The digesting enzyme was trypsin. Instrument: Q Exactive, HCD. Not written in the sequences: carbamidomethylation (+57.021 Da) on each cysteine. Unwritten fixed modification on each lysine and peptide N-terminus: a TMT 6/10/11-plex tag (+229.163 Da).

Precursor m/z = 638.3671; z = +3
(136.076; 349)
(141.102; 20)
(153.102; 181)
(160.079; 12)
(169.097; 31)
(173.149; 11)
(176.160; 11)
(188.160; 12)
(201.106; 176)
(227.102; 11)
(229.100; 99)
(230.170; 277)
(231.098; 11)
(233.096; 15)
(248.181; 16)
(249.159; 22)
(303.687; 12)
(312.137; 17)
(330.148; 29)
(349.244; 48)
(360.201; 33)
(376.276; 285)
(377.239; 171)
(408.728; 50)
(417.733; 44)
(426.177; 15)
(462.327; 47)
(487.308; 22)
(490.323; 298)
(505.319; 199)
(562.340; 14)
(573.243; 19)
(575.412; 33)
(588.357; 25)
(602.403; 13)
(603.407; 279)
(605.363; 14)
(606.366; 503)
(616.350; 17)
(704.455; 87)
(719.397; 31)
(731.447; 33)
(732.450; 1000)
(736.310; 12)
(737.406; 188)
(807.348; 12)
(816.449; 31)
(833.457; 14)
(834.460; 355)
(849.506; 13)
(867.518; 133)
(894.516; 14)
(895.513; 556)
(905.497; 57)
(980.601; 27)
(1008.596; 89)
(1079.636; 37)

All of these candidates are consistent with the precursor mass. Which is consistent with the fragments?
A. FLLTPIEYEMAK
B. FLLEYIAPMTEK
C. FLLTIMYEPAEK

B, sequence FLLEYIAPMTEK.

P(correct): 99%
Matched peaks: 376.28 -> y1, 505.32 -> y2, 606.37 -> y3, 303.69 -> y3++, 737.41 -> y4, 834.46 -> y5, 417.73 -> y5++, 905.50 -> y6, 377.24 -> b1, 490.32 -> b2, 603.41 -> b3, 732.45 -> b4, 895.51 -> b5, 1008.60 -> b6, 1079.64 -> b7, 487.31 -> y2-H2O, 588.36 -> y3-H2O, 719.40 -> y4-H2O, 360.20 -> y4-H2O++, 816.45 -> y5-H2O, 408.73 -> y5-H2O++, 349.24 -> a1, 462.33 -> a2, 575.41 -> a3, 704.46 -> a4, 867.52 -> a5, 980.60 -> a6, 141.10 -> int AP-CO, 169.10 -> int AP, 201.11 -> int PM-CO, 229.10 -> int PM, 231.10 -> int TE, 233.10 -> int MT, 312.14 -> int PMT-H2O, 330.15 -> int PMT, 136.08 -> immonium Y, 230.17 -> intact tag